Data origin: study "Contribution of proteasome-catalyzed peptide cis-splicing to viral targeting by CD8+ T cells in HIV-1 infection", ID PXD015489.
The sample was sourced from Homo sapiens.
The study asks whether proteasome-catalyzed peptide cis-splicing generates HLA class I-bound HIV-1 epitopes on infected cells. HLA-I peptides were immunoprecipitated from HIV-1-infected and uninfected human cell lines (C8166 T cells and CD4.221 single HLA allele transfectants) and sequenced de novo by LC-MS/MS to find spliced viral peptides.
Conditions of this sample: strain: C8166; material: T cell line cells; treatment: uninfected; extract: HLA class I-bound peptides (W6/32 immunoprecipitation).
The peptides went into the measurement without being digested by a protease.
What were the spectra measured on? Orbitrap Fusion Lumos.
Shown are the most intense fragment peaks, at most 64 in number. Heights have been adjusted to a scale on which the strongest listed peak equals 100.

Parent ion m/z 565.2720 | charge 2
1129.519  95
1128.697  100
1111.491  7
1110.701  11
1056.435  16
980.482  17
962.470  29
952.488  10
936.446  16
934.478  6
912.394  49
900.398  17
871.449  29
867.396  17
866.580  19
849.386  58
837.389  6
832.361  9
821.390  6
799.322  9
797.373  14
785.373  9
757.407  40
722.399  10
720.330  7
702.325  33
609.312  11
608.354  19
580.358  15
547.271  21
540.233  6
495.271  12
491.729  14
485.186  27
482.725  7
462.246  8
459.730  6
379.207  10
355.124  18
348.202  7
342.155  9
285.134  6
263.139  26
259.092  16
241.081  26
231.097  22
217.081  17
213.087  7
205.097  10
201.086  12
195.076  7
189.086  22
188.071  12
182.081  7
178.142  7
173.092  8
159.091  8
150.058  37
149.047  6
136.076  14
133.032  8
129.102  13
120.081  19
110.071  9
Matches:
  EENPLHFLM | 0.99
Modified residues: none
Formula: C51H76N12O15S
Precursor error: +1.8 ppm
Backbone bonds with an ion: 6 of 8
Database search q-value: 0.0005
Measured neutral mass: 1128.529 Da
Order taken from the database: P4-L5
Annotated peaks: [(110.07, "H immonium"), (120.08, "F immonium"), (150.06, "y1"), (231.10, "a2"), (241.08, "b2-H2O"), (259.09, "b2"), (263.14, "y2"), (348.20, "PLH internal"), (355.12, "b3-H2O"), (379.21, "y6 2+"), (462.25, "NPLH internal"), (495.27, "PLHF internal"), (547.27, "y4"), (608.35, "PLHFL internal"), (702.33, "b6-H2O"), (720.33, "b6"), (757.41, "y6"), (849.39, "b7-H2O"), (867.40, "b7"), (871.45, "y7"), (952.49, "a8"), (962.47, "b8-H2O"), (980.48, "b8")]